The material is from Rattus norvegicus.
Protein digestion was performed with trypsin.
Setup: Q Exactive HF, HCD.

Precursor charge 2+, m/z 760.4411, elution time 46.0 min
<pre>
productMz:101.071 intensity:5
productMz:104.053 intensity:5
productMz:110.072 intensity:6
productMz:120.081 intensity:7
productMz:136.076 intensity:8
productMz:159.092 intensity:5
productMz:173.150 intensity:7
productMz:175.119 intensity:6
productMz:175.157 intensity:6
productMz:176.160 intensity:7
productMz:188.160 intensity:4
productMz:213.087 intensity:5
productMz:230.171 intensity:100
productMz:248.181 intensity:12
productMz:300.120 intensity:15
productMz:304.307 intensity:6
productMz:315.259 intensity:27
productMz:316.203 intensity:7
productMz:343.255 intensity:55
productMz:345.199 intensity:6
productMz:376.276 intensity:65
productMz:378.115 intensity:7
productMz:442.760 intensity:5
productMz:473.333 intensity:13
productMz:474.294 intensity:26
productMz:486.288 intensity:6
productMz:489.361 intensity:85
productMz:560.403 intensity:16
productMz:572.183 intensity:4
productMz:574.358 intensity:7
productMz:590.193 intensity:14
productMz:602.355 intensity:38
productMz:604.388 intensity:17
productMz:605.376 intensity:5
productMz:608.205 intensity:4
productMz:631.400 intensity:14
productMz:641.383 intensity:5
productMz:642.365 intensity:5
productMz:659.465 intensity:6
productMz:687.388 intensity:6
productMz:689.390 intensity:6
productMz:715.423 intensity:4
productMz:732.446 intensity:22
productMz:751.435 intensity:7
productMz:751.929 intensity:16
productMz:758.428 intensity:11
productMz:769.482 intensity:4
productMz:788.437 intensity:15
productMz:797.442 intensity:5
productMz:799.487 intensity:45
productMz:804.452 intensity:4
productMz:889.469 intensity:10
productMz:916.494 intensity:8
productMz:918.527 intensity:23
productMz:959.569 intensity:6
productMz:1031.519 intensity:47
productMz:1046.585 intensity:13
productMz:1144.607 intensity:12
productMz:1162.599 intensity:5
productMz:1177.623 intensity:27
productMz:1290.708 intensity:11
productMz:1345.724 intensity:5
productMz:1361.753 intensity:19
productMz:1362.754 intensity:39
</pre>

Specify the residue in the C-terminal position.
Residue: lysine (K).

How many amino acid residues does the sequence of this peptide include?
Number of residues: 8.

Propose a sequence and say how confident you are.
{"(+229.16)-IMQWQDIK(+229.16)": 0.99}

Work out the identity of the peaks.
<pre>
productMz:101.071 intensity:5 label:Q immonium
productMz:104.053 intensity:5 label:M immonium
productMz:110.072 intensity:6 label:n/a
productMz:120.081 intensity:7 label:n/a
productMz:136.076 intensity:8 label:n/a
productMz:159.092 intensity:5 label:W immonium
productMz:173.150 intensity:7 label:n/a
productMz:175.119 intensity:6 label:n/a
productMz:175.157 intensity:6 label:n/a
productMz:176.160 intensity:7 label:n/a
productMz:188.160 intensity:4 label:n/a
productMz:213.087 intensity:5 label:n/a
productMz:230.171 intensity:100 label:intact tag
productMz:248.181 intensity:12 label:n/a
productMz:300.120 intensity:15 label:n/a
productMz:304.307 intensity:6 label:n/a
productMz:315.259 intensity:27 label:a1
productMz:316.203 intensity:7 label:n/a
productMz:343.255 intensity:55 label:b1
productMz:345.199 intensity:6 label:n/a
productMz:376.276 intensity:65 label:y1
productMz:378.115 intensity:7 label:n/a
productMz:442.760 intensity:5 label:n/a
productMz:473.333 intensity:13 label:n/a
productMz:474.294 intensity:26 label:b2
productMz:486.288 intensity:6 label:n/a
productMz:489.361 intensity:85 label:y2
productMz:560.403 intensity:16 label:n/a
productMz:572.183 intensity:4 label:n/a
productMz:574.358 intensity:7 label:a3
productMz:590.193 intensity:14 label:n/a
productMz:602.355 intensity:38 label:b3
productMz:604.388 intensity:17 label:y3
productMz:605.376 intensity:5 label:n/a
productMz:608.205 intensity:4 label:n/a
productMz:631.400 intensity:14 label:n/a
productMz:641.383 intensity:5 label:n/a
productMz:642.365 intensity:5 label:n/a
productMz:659.465 intensity:6 label:n/a
productMz:687.388 intensity:6 label:n/a
productMz:689.390 intensity:6 label:n/a
productMz:715.423 intensity:4 label:y4-NH3
productMz:732.446 intensity:22 label:y4
productMz:751.435 intensity:7 label:precursor-H2O(2+)
productMz:751.929 intensity:16 label:precursor-NH3(2+)
productMz:758.428 intensity:11 label:n/a
productMz:769.482 intensity:4 label:n/a
productMz:788.437 intensity:15 label:b4
productMz:797.442 intensity:5 label:n/a
productMz:799.487 intensity:45 label:n/a
productMz:804.452 intensity:4 label:n/a
productMz:889.469 intensity:10 label:n/a
productMz:916.494 intensity:8 label:b5
productMz:918.527 intensity:23 label:y5
productMz:959.569 intensity:6 label:n/a
productMz:1031.519 intensity:47 label:b6
productMz:1046.585 intensity:13 label:y6
productMz:1144.607 intensity:12 label:b7
productMz:1162.599 intensity:5 label:n/a
productMz:1177.623 intensity:27 label:y7
productMz:1290.708 intensity:11 label:n/a
productMz:1345.724 intensity:5 label:n/a
productMz:1361.753 intensity:19 label:n/a
productMz:1362.754 intensity:39 label:n/a
</pre>